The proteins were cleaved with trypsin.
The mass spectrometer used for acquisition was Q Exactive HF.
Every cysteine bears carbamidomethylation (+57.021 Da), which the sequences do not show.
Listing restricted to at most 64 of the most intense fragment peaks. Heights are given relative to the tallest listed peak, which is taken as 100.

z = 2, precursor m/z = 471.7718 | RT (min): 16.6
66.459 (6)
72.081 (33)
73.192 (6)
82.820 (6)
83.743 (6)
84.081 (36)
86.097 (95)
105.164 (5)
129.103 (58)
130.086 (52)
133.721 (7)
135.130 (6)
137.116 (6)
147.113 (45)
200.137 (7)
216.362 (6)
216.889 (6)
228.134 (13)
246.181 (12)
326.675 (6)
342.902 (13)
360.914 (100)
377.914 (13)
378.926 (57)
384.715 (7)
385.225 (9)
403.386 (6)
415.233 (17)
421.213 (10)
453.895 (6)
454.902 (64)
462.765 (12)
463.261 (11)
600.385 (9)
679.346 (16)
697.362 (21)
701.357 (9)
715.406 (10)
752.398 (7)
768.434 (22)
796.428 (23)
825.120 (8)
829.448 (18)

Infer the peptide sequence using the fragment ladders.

For the precursor at m/z 471.7718 in charge state 2+, the neutral mass is 941.529 Da.

y-ion ladder, read starting at the C-terminus, from H2O plus a proton (19.018):
y1 147.113: +128.095 = K
y2 246.181: +99.068 = V
y ion 600.385: +354.204 = a stretch that the mass alone does not identify
y ion 715.406: +115.021 = D
y ion 829.448: +114.042 = N
Step from the last y ion to MH+: 113.09 = L/I

b ions in order from the N-terminus, measured from a proton (1.007):
b2 228.134: +227.127 = possibly A + R, or L/I + N, or Q + V (order not shown)
b ion 697.362: +469.228 = a stretch that the mass alone does not identify
b ion 796.428: +99.066 = V
Remaining mass between the last b ion and MH+ - H2O: 128.10 = K

Reading, N- to C-terminus: LND[354.204]VK (unresolved stretches are given as masses). L stands for leucine or isoleucine, which have the same mass.

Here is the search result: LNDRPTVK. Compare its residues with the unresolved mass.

- RPT: calculated 354.202, observed 354.204
The whole peptide comes to 941.529 Da, against 941.529 measured.

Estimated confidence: confident, 99%
Assignments:
72.081	imm. V
84.081	imm. K-NH3
86.097	imm. L/I
129.103	y1-H2O
130.086	y1-NH3
147.113	y1
200.137	a2
228.134	b2
246.181	y2
415.233	y7 2+
462.765	precursor-H2O 2+
463.261	precursor-NH3 2+
600.385	y5
679.346	b6-H2O
697.362	b6
715.406	y6
768.434	a7
796.428	b7
829.448	y7